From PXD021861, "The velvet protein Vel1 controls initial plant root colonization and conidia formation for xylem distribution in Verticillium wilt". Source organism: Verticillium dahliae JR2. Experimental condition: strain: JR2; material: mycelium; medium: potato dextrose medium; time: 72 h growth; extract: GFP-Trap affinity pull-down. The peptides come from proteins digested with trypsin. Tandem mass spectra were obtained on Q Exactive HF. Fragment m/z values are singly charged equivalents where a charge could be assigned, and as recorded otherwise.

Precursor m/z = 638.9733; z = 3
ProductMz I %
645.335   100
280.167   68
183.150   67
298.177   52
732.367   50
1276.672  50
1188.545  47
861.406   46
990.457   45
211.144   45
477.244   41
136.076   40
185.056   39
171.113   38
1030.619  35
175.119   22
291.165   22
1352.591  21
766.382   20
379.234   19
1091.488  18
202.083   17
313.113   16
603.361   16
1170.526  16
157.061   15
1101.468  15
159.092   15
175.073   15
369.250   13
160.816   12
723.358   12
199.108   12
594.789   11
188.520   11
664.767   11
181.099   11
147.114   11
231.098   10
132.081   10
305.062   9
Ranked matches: {"DSQPLSVPTEESPAWGSK": "99%"}
Formula: C83H127N21O31
Precursor mass error: -1.4 ppm
Bonds covered: 9 of 17
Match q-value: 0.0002
Neutral mass: 1913.898 Da
Stretches of unproven order: D1-V7, P13-A14, G16-S17
Explained peaks: 147.114 = y1, 159.092 = imm. W, 171.113 = internal PT-28, 175.073 = a2, 183.150 = internal PL-28, 185.056 = b2-18, 199.108 = internal PT, 211.144 = internal PL, 231.098 = internal TE, 280.167 = internal PLS-18, 291.165 = y3, 298.177 = internal PLS, 313.113 = b3-18, 477.244 = y4, 594.789 = y11(2+), 645.335 = y6, 732.367 = y7, 861.406 = y8, 990.457 = y9, 1091.488 = y10, 1170.526 = y11-18, 1188.545 = y11